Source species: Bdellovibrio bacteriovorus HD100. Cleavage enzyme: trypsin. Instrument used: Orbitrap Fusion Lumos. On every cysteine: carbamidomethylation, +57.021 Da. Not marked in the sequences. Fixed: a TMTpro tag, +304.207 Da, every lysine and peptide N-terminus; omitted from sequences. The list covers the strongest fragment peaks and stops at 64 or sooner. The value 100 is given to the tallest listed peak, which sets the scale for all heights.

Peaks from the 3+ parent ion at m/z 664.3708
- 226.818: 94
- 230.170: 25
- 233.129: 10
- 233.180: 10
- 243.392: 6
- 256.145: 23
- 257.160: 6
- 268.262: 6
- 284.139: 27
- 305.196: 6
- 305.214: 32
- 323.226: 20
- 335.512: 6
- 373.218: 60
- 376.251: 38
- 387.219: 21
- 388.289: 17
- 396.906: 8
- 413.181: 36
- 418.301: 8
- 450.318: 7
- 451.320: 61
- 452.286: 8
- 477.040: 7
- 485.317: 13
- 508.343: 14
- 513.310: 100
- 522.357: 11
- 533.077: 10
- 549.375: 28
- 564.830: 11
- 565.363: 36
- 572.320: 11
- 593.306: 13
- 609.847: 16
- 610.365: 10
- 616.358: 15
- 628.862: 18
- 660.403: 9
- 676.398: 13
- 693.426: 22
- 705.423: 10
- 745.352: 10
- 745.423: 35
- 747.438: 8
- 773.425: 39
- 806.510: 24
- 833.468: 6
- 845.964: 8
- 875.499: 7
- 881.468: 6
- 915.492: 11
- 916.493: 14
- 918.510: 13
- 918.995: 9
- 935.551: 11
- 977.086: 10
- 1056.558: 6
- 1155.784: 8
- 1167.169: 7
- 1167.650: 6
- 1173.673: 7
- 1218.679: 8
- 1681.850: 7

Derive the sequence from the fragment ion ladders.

The precursor sits at m/z 664.3708 with charge 3+, so the neutral mass is 1990.091 Da.

With water plus a proton (19.018) as the starting point, the y ladder from the C-terminus reads:
y1 451.320: +432.302 = K(+304.21)
y2 565.363: +114.043 = N
y3 693.426: +128.063 = Q
y4 806.510: +113.084 = L/I
y5 935.551: +129.041 = E
y7 1218.679: +283.128 = maybe P + W; order not shown
What remains between the final y ion and the whole peptide (MH+)? 772.42 = a stretch of undetermined residues

b fragments, read from the N-terminus, starting with one proton (1.007):
b1 376.251: +375.244 = A with the terminal +304.21
b2 513.310: +137.059 = H
b3 610.365: +97.055 = P
b4 773.425: +163.060 = Y
b6 1056.558: +283.133 = maybe P + W; order not shown

So far the sequence reads AHPY(283.133 Da)ELQNK, with masses in place of the unread parts. Leu and Ile weigh the same, so both are written L.

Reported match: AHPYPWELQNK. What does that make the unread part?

- PW: calculated 283.132, observed 283.133
Whole peptide: calculated 1990.092 Da, measured 1990.091.

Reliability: firm, 99%
Interpreted peaks: b2 513.310, y1 451.320, b4 773.425, b1 376.251, internal-PWE 413.181, y2 565.363, cleaved tag 305.214, y4 806.510, y3 693.426, b4 2+ 387.219, y7 2+ 609.847, b7 2+ 593.306, y3-NH3 676.398, a2 485.317, y5-NH3 918.510, y5 935.551, b3 610.365, y7 1218.679, b2 2+ 257.160, b6 1056.558